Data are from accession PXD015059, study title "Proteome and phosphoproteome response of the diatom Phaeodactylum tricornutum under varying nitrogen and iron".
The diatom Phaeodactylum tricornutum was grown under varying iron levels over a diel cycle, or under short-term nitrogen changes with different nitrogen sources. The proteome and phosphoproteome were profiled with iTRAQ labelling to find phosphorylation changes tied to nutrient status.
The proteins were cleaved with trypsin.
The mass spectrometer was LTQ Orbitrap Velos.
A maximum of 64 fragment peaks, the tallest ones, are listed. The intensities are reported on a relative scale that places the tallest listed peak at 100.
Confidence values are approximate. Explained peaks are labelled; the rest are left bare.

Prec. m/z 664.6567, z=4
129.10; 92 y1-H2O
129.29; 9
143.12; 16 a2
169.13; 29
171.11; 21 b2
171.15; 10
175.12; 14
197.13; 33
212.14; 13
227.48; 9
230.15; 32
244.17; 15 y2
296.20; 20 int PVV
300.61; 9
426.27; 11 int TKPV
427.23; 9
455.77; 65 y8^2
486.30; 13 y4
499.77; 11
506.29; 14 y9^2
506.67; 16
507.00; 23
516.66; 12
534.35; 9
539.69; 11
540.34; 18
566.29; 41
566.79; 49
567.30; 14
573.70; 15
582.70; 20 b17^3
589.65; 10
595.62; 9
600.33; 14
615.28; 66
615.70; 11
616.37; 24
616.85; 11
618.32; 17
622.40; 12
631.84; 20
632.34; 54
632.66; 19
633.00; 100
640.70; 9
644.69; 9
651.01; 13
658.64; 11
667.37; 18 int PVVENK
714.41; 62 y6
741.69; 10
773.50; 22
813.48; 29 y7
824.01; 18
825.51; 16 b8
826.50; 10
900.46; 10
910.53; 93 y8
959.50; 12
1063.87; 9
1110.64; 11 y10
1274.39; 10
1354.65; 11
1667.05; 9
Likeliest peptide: VATKPVTKPVTKPVVVTPVVENKPK - probable, 90%
Calculated mass: 2654.6099 Da; Share of listed intensity explained: 36%; Bonds covered: 9 of 24; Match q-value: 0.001; Precursor neutral mass: 2654.598 Da; Residues whose order the peaks leave open: V1-A2, T3-K8, P9-V15, V20-E21, N22-K23, P24-K25